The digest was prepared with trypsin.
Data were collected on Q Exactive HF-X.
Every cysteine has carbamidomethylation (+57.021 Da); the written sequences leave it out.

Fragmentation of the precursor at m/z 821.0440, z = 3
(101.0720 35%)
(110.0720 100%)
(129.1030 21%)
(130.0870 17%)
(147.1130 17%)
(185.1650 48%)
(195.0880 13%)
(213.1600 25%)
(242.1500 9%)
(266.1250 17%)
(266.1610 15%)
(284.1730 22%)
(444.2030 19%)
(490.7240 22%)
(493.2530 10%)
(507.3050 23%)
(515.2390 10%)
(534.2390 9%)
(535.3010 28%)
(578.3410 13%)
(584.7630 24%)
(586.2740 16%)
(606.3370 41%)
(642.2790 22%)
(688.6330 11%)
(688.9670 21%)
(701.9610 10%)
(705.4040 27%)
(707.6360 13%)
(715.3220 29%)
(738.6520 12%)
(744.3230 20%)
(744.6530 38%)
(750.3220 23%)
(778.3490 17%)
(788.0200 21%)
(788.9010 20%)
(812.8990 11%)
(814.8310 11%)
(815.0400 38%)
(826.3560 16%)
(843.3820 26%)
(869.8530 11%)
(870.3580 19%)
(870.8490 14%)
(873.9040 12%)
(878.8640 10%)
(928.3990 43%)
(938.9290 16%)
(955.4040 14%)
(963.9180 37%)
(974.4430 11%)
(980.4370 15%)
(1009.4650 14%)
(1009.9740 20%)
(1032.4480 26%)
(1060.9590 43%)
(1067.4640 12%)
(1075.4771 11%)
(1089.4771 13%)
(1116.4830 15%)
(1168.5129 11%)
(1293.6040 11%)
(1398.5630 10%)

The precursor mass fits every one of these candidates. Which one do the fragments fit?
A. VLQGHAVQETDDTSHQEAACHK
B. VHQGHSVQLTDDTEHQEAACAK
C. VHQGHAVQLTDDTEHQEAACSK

VLQGHAVQETDDTSHQEAACHK, listed as A. Matches (b and y ions) = 30 for A, 1 for B and 1 for C.

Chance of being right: 99%
Identified fragments:
Q immonium 101.0720
H immonium 110.0720
y1-H2O 129.1030
y1-NH3 130.0870
y1 147.1130
a2 185.1650
int(GH) 195.0880
b2 213.1600
int(LQ) 242.1500
int(HQ) 266.1250
y2-H2O 266.1610
y2 284.1730
y3 444.2030
y8^2+ 490.7240
a5 507.3050
y4 515.2390
y9^2+ 534.2390
b5 535.3010
a6 578.3410
y10^2+ 584.7630
y5 586.2740
b6 606.3370
y11^2+ 642.2790
b7 705.4040
y19^3+ 707.6360
y6 715.3220
y13^2+ 750.3220
y21^3+ 788.0200
y14^2+ 814.8310
precursor-H2O^3+ 815.0400
y7-NH3 826.3560
y7 843.3820
y15-H2O^2+ 869.8530
y15-NH3^2+ 870.3580
b16^2+ 873.9040
y15^2+ 878.8640
y16^2+ 928.3990
y17-NH3^2+ 955.4040
y17^2+ 963.9180
y8 980.4370
b19^2+ 1009.4650
b19^2+ isotope 1009.9740
y18^2+ 1032.4480
y19^2+ 1060.9590
y9 1067.4640
b20^2+ 1089.4771
y20-NH3^2+ 1116.4830
y10 1168.5129
b12 1293.6040
y12 1398.5630